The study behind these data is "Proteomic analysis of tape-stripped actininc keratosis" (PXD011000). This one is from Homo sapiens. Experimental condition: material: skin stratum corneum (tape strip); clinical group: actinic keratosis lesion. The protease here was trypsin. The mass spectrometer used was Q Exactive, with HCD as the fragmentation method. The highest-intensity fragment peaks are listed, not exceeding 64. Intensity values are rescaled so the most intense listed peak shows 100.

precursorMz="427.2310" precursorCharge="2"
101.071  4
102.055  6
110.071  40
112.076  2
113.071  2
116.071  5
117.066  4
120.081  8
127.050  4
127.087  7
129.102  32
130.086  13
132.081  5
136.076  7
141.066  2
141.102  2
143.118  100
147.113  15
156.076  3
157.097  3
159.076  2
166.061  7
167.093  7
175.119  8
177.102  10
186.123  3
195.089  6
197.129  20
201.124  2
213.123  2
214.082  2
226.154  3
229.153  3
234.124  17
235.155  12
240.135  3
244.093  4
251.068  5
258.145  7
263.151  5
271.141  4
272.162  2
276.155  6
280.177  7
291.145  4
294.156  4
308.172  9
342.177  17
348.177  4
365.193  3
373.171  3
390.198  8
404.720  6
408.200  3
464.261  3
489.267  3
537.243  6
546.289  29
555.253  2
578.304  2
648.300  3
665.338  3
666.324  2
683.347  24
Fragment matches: 102.055 is imm E | 110.071 is imm H | 129.102 is y1-H2O | 130.086 is y1-NH3 | 143.118 is a1 | 147.113 is y1 | 157.097 is int. GV | 167.093 is int. HG-CO | 195.089 is int. HG | 244.093 is int. NE | 258.145 is y2-H2O | 271.141 is int. GVN | 276.155 is y2 | 280.177 is a2 | 294.156 is int. HGV | 308.172 is b2 | 342.177 is y6^2 | 365.193 is b3 | 373.171 is y3-NH3 | 390.198 is y3 | 408.200 is int. HGVN | 464.261 is b4 | 489.267 is y4 | 546.289 is y5 | 578.304 is b5 | 665.338 is y6-H2O | 666.324 is y6-NH3 | 683.347 is y6
Putative peptide: [Carbamidomethyl]-IHGVNEK (high, 90%)
Modified residues: carbamidomethylation on the N-terminus
Molecular formula: C36H60N12O12
Theoretical neutral mass: 852.4454 Da
Precursor mass error: +2.4 ppm
Explained intensity: 66%
Cleavages seen: 6 of 6
Source protein: N-fatty-acyl-amino acid synthase/hydrolase PM20D1 (PM20D1, Q6GTS8)